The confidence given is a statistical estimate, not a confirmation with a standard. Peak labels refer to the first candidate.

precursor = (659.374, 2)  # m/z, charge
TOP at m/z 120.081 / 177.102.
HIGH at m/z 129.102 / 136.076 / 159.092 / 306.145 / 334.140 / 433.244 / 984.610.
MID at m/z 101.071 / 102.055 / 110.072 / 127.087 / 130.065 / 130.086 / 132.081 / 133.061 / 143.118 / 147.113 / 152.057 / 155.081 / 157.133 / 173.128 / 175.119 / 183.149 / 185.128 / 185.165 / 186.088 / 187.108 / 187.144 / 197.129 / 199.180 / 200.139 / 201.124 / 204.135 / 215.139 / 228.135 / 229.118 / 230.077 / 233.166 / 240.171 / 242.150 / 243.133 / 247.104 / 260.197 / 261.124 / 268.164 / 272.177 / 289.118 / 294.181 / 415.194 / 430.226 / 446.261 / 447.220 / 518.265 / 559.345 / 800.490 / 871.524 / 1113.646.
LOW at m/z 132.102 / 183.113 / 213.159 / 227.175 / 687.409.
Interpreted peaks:
mz,ion
101.071,immonium Q
102.055,immonium E
120.081,immonium F
129.102,y(1)-H2O
130.086,y(1)-NH3
147.113,y(1)
157.133,int. LA-CO
177.102,a(1)
185.128,int. LA
215.139,int. EL-CO
242.150,int. LQ
243.133,int. EL
260.197,y(2)
306.145,a(2)
334.140,b(2)
446.261,y(4)
447.220,b(3)
518.265,b(4)
559.345,y(5)
687.409,y(6)
800.490,y(7)
871.524,y(8)
984.610,y(9)
1113.646,y(10)
Potential peptides:
#1 [Carbamidomethyl]-FELALQLGELK, probability 0.80
#2 FE[Carbamidomethyl]LALQLGELK, probability 0.05
#3 another sequence or form, probability 0.15
These differ only in where the modification sits.
Taxon: Mus musculus; Measured neutral mass: 1316.733 Da

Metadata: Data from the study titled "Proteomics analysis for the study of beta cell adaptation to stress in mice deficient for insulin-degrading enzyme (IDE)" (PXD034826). Origin (species): Mus musculus. The study asks how deficiency of insulin-degrading enzyme (IDE) affects protein homeostasis and the unfolded protein response in pancreatic beta cells. Islets from three IDE knockout and three wild-type non-obese diabetic (NOD) mice were compared by label-free proteomics, each sample injected three times. Islets (~100 per mouse) lysed in RIPA, ethanol-precipitated, reduced/alkylated (TCEP/CAA), trypsin digested; nanoLC on 50 cm C18 column, 180 min gradient, Q Exactive Plus, top-10 data-dependent HCD, triplicate injections. Recorded for this sample: strain: NOD; material: pancreatic islets. Proteolysis: trypsin. The software merged each recognised isotope cluster into one peak at charge 1.